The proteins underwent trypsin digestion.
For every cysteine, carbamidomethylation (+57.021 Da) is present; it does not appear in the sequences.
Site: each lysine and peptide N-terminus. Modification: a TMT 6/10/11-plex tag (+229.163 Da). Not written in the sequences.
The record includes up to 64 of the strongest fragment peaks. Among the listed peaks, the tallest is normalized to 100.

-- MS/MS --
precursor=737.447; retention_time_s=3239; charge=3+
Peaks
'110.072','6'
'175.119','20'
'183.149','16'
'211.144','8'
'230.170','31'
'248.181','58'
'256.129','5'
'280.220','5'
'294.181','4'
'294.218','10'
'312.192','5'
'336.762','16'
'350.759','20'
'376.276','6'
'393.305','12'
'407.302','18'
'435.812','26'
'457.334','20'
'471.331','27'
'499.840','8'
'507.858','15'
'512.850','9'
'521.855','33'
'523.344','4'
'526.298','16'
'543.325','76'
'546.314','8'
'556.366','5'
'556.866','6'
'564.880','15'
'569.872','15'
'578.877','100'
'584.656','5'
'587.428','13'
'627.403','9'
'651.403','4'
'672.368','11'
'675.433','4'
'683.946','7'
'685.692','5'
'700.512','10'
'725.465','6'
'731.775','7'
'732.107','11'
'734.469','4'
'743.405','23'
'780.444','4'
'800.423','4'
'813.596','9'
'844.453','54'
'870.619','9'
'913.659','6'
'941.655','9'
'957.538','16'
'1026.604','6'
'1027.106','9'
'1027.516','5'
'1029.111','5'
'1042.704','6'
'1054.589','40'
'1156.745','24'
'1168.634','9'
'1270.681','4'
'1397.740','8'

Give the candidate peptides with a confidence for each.
- KLIGATNPLTAEPGTIR - high, 99%

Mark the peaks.
175.119 y1; 543.325 y5; 672.368 y6; 743.405 y7; 844.453 y8; 957.538 y9; 1054.589 y10; 1168.634 y11; 1397.740 y14; 587.428 b1; 294.218 b1++; 700.512 b2; 350.759 b2++; 813.596 b3; 407.302 b3++; 870.619 b4; 435.812 b4++; 941.655 b5; 471.331 b5++; 1042.704 b6; 521.855 b6++; 1156.745 b7; 578.877 b7++; 627.403 b8++; 683.946 b9++; 734.469 b10++; 526.298 y5-NH3; 512.850 b6-H2O++; 569.872 b7-H2O++; 675.433 b9-NH3++; 725.465 b10-H2O++; 913.659 a5; 731.775 precursor-NH3+++; 183.149 int PL-CO; 211.144 int PL; 256.129 int PGT; 294.181 int PLT-H2O; 312.192 int PLT; 230.170 whole tag; 732.107 precursor-NH3+++ iso1

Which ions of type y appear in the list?
y1, y5, y6, y7, y8, y9, y10, y11 and y14.